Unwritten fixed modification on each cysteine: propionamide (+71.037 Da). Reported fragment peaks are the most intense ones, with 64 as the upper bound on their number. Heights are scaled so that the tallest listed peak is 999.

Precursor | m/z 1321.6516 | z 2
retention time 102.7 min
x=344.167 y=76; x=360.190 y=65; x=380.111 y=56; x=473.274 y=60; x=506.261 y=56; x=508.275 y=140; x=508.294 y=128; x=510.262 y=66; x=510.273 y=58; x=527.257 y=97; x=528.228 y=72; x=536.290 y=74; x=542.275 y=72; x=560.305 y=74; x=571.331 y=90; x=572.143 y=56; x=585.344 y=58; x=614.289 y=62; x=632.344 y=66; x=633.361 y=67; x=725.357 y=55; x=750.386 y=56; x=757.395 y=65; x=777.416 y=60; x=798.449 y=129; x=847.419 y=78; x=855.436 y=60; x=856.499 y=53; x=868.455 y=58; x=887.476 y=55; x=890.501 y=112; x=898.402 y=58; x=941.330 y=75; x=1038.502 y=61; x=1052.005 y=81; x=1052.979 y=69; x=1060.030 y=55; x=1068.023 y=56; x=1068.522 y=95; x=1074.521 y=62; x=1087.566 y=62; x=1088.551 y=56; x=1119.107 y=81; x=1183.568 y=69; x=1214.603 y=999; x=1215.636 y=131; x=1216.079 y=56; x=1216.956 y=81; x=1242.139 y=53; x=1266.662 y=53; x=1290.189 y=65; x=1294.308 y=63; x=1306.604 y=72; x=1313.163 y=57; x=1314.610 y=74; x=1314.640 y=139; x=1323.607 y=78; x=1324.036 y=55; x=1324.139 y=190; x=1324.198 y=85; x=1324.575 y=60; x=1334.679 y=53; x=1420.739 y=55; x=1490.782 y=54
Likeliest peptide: DVPPVPTLADIAWIAADEEETYAR
Match probability: 60%
Could also be: nothing close
Labelled peaks: b5 (508.28) | y4 (510.26) | b9 (890.50) | y19^2+ (1068.02) | y19^2+ isotope (1068.52) | y22^2+ (1214.60) | parent-NH3^2+ (1313.16)

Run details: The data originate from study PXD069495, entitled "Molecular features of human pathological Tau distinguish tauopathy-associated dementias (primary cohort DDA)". Taxon: Homo sapiens. The enzyme used for digestion was trypsin. The mass spectrometer used for acquisition was timsTOF Pro.